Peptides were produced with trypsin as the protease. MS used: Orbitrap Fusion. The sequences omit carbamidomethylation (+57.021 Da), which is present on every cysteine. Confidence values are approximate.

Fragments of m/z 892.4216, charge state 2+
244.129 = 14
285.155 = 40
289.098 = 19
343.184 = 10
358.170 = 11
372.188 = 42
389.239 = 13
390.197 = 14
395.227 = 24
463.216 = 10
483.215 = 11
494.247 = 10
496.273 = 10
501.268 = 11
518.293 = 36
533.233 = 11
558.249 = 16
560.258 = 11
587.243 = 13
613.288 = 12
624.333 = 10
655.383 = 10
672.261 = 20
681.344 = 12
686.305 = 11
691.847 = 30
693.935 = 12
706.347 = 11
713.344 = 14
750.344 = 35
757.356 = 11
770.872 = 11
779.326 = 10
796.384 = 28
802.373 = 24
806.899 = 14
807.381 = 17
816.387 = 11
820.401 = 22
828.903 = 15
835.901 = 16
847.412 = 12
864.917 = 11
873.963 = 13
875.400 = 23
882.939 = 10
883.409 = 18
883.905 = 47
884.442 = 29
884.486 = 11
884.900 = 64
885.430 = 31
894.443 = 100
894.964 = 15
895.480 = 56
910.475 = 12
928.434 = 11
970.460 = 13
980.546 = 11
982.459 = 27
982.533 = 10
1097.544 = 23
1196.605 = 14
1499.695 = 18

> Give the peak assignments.
390.197: y3+ +ENK
518.293: y4+ +K
796.384: y6+ +DY
982.459: y7+ +W
1499.695: y12+
750.344: y12++
285.155: b3+ +NGL
372.188: b4+ +S
558.249: b6+ +EG
802.373: b8+ +ML
244.129: y2-NH3+
501.268: y4-NH3+
483.215: b5-H2O+
672.261: b7-NH3+
883.409: precursor-H2O++
883.905: precursor-NH3++

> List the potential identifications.
- NGLSEGMLWDYKENK (confidence 0.99)
Likely co-fragmented peptide: GACIWSENKLETFTK/2 at m/z 892.43, with b3+ 289.098, y3+ 395.227, y4+ 496.273, y10+ 1196.605